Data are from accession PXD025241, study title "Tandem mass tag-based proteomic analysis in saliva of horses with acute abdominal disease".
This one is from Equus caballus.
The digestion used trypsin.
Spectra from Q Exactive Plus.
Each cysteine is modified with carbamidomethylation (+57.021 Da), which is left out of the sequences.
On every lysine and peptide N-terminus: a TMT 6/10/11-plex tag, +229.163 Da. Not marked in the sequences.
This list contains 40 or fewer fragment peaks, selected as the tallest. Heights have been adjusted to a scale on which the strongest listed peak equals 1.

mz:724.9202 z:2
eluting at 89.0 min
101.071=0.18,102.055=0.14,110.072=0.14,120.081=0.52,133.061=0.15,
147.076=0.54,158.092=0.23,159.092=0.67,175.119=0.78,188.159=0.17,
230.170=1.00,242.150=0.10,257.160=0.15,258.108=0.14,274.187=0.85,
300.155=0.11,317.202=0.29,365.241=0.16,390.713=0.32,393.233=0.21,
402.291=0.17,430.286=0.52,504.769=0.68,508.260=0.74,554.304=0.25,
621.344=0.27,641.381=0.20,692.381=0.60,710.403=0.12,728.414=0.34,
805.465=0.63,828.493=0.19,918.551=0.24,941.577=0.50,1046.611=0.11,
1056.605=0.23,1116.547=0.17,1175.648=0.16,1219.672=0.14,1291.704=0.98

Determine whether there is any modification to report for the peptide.
Nope.

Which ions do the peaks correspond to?
101.071 [Imm-Q], 102.055 [Imm-E], 158.092 [y1-NH3], 175.119 [y1], 230.170 [tag ion], 242.150 [internal IQ], 257.160 [y2-NH3], 258.108 [internal QE], 274.187 [y2], 300.155 [internal DIA], 365.241 [a1], 393.233 [b1], 508.260 [b2], 621.344 [b3], 692.381 [b4], 805.465 [b5], 828.493 [y7], 918.551 [b6], 941.577 [y8], 1046.611 [b7], 1056.605 [y9], 1175.648 [b8]

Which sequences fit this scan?
YDIALIQEVR, 0.99

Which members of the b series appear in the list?
b1, b2, b3, b4, b5, b6, b7 and b8.

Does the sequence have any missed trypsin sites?
It has none.